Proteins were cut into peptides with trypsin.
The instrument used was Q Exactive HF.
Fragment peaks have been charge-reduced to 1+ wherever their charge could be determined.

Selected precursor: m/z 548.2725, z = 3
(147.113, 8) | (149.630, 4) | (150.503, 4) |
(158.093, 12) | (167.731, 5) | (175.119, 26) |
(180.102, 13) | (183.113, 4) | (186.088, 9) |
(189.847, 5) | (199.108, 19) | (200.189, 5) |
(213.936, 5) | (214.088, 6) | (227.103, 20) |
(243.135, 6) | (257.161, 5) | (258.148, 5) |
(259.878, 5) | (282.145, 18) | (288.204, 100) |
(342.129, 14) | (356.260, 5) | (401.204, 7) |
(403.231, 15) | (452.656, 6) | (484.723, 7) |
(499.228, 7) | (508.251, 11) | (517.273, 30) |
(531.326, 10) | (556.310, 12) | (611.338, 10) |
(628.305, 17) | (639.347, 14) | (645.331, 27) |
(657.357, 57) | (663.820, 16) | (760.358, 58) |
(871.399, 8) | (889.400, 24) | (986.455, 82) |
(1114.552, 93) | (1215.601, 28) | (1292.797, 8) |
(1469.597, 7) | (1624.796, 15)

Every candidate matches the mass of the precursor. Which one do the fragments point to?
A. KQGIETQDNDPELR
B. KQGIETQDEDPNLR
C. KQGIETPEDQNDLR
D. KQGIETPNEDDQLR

C

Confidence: 99%
Identified fragments: 175.12 is y1 | 288.20 is y2 | 403.23 is y3 | 517.27 is y4 | 645.33 is y5 | 760.36 is y6 | 889.40 is y7 | 986.46 is y8 | 257.16 is b2 | 556.31 is b5 | 657.36 is b6 | 158.09 is y1-NH3 | 628.31 is y5-NH3 | 871.40 is y7-H2O | 484.72 is y8-H2O++ | 639.35 is b6-H2O | 186.09 is int(QG) | 199.11 is int(TP) | 227.10 is int(PE) | 243.14 is int(IE) | 342.13 is int(PED) | 401.20 is int(GIET)